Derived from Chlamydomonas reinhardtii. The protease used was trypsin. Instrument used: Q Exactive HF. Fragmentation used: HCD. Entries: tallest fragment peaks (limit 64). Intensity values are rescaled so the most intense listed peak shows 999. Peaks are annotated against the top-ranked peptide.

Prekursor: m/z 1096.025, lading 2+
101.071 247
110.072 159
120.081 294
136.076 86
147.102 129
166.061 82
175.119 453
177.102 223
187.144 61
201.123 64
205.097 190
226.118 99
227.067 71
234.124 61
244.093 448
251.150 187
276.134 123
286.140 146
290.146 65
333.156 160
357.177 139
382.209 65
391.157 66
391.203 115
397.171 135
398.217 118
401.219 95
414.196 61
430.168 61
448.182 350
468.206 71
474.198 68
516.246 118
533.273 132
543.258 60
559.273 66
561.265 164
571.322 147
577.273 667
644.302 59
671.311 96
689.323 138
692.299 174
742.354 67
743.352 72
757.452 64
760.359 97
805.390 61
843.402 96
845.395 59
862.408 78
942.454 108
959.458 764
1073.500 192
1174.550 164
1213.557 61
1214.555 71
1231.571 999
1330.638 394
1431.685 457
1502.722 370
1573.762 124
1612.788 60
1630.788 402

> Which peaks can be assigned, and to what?
1231.571 (y11+), 959.458 (y8+), 577.273 (y4+), 1431.685 (y13+), 175.119 (y1+), 244.093 (int(QD)), 1630.788 (y16+), 1330.638 (y12+), 1502.722 (y14+), 448.182 (b4+), 120.081 (F immonium), 101.071 (Q immonium), 177.102 (a2+), 1073.500 (y9+), 205.097 (b2+), 692.299 (y5+), 561.265 (b5+), 1174.550 (y10+), 333.156 (b3+), 286.140 (int(DLG)), 357.177 (int(QDL)), 689.323 (b7+), 533.273 (a5+), 1573.762 (y15+), 276.134 (int(FQ)), 516.246 (int(LDWT)), 760.359 (b8+), 843.402 (b9-H2O+), 671.311 (b7-H2O+), 862.408 (y7+), 743.352 (y14-NH3++), 1214.555 (y11-H2O+ M+1), 742.354 (b8-H2O+), 290.146 (y2+), 382.209 (int(NPGL)), 201.123 (int(TV)), 430.168 (b4-H2O+), 414.196 (int(QDLG)), 805.390 (y6+), 1213.557 (y11-H2O+), 543.258 (b5-H2O+)

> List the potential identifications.
GFQDLGAATVGTNPGLDWTDR (very high, 99%)

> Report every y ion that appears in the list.
y1, y2, y4, y5, y6, y7, y8, y9, y10, y11, y12, y13, y14, y15 and y16.

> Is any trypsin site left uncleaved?
None present.